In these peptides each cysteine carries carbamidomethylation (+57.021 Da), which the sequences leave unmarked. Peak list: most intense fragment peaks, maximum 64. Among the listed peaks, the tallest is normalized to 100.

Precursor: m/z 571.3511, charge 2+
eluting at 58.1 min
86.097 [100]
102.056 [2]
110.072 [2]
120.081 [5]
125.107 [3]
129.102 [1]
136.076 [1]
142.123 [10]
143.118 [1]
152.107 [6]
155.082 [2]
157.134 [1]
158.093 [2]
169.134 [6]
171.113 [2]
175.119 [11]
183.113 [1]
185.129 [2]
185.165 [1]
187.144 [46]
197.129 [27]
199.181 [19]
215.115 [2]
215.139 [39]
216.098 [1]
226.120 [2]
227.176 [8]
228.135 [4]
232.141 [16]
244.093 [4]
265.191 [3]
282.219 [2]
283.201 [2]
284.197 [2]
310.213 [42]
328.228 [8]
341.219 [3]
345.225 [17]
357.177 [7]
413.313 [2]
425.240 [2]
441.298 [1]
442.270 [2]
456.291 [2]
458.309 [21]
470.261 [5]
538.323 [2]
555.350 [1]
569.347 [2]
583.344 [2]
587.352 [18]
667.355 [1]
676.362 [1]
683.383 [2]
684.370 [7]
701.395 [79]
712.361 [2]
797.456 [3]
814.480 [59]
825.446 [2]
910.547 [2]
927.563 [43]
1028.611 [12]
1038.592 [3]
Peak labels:
| m/z | ion |
|---|---|
| 86.097 | immonium L/I |
| 102.056 | immonium E |
| 143.118 | internal LG-28 |
| 158.093 | y1-17 |
| 171.113 | internal LG |
| 175.119 | y1 |
| 187.144 | a2 |
| 197.129 | b2-18 |
| 199.181 | internal LL-28 |
| 215.115 | y2-17 |
| 215.139 | b2 |
| 216.098 | internal NE-28 |
| 227.176 | internal LL |
| 228.135 | internal LN |
| 232.141 | y2 |
| 244.093 | internal NE |
| 284.197 | internal ILG |
| 310.213 | b3-18 |
| 341.219 | internal LLN |
| 345.225 | y3 |
| 357.177 | internal LNE |
| 458.309 | y4 |
| 470.261 | internal LLNE |
| 538.323 | b5-17 |
| 555.350 | b5 |
| 587.352 | y5 |
| 683.383 | y6-18 |
| 684.370 | y6-17 |
| 701.395 | y6 |
| 797.456 | y7-17 |
| 814.480 | y7 |
| 927.563 | y8 |
| 1028.611 | y9 |
What it could be:
1) LTLLNEILGR [0.99]
PTMs: none
Elemental formula: C51H92N14O15
Calculated monoisotopic mass: 1140.6867 Da
Error: +0.9 ppm
Explained intensity: 88%
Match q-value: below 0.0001
Protein's organism: Frankia alni
Precursor neutral mass: 1140.688 Da
Order not fixed by the main ion series: none

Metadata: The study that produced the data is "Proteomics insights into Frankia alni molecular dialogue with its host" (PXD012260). Sample origin: Frankia alni ACN14a. Conditions of this sample: strain: ACN14a. For digestion, trypsin was used. Mass spectrometer: Q Exactive.